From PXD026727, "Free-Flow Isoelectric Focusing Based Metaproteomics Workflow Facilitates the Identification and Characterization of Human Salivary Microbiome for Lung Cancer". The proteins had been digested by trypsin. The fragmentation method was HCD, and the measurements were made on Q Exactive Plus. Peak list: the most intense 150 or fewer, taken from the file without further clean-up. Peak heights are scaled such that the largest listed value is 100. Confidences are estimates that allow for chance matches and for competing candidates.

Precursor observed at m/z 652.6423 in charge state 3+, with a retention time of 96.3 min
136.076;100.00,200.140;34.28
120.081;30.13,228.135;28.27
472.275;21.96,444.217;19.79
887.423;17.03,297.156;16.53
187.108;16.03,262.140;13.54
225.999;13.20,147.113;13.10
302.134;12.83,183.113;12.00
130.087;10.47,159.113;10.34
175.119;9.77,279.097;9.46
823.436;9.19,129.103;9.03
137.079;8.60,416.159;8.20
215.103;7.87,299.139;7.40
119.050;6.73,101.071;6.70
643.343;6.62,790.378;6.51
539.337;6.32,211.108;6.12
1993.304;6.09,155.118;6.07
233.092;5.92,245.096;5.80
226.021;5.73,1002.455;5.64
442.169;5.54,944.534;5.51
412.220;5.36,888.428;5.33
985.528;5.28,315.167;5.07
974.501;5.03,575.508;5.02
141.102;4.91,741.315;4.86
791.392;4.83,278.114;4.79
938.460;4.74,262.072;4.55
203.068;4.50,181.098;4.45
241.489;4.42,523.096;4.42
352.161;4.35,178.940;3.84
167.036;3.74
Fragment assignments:
147.113: y_1
262.140: y_2
472.275: y_4
643.343: y_6
790.378: y_7
887.423: y_8
444.217: y_8^2
1002.455: y_9
228.135: b_2
315.167: b_3
791.392: b_7
129.103: y_1-H2O
130.087: y_1-NH3
823.436: y_8-CH4SO
412.220: y_8-CH4SO^2
938.460: y_9-CH4SO
211.108: b_2-NH3
297.156: b_3-H2O
200.140: a_2
159.113: int. SV-CO
187.108: int. SV
215.103: int. VD
245.096: int. PM[Oxidation]
279.097: int. YD
302.134: int. SVD
416.159: int. PM[Oxidation]GN
136.076: imm(Y)
137.079: imm(Y) M+1
888.428: y_8 M+1
Putative peptide: NLSVDVYYDPM[Oxidation]GNPLDK (firm)
PTMs: oxidation on M11 | Elemental formula: C86H130N20O30S | Monoisotopic mass: 1954.8982 Da | Backbone bonds with an ion: 10 of 16 | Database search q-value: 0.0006 | Observed mass: 1954.905 Da